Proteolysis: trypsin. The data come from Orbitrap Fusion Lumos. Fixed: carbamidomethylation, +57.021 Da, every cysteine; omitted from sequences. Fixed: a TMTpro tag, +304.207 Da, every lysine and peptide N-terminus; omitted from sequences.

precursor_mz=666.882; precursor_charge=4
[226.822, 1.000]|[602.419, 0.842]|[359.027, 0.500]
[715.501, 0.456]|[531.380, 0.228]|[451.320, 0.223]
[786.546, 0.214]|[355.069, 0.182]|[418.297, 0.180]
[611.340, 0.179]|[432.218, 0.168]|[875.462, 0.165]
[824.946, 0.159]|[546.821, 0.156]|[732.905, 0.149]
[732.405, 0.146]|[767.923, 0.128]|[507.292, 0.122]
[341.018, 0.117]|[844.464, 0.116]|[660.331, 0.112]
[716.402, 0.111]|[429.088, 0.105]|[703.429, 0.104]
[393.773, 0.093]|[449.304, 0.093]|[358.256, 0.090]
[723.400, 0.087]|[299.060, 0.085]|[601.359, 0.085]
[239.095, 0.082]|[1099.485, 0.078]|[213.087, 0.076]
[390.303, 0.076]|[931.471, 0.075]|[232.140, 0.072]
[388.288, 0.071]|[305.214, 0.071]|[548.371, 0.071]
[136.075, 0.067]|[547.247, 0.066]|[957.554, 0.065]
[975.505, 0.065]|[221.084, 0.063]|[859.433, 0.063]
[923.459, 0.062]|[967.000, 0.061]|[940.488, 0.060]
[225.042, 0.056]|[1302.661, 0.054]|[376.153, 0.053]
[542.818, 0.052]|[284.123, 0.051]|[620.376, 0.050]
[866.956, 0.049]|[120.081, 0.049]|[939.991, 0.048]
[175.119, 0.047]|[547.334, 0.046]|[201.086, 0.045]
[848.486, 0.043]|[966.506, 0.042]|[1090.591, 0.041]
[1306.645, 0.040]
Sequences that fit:
1. ILALAETNAELEKLDAEGR: 99%
PTMs: only the fixed ones; Elemental formula: C104[13C]14H200N26[15N]4O38; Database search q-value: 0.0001; Neutral mass: 2663.499 Da
Peak assignments:
  175.119 y1
  232.140 y2
  432.218 y4
  547.247 y5
  660.331 y6
  546.821 y7^2
  611.340 y8^2
  732.405 y10^2
  767.923 y11^2
  824.946 y12^2
  875.462 y13^2
  939.991 y14^2
  975.505 y15^2
  418.297 b1
  531.380 b2
  602.419 b3
  715.501 b4
  786.546 b5
  723.400 y10-18^2
  866.956 y13-17^2
  931.471 y14-17^2
  966.506 y15-18^2
  967.000 y15-17^2
  390.303 a1
  201.086 internal-AE
  305.214 intact tag
  732.905 y10^2+i
  940.488 y14^2+i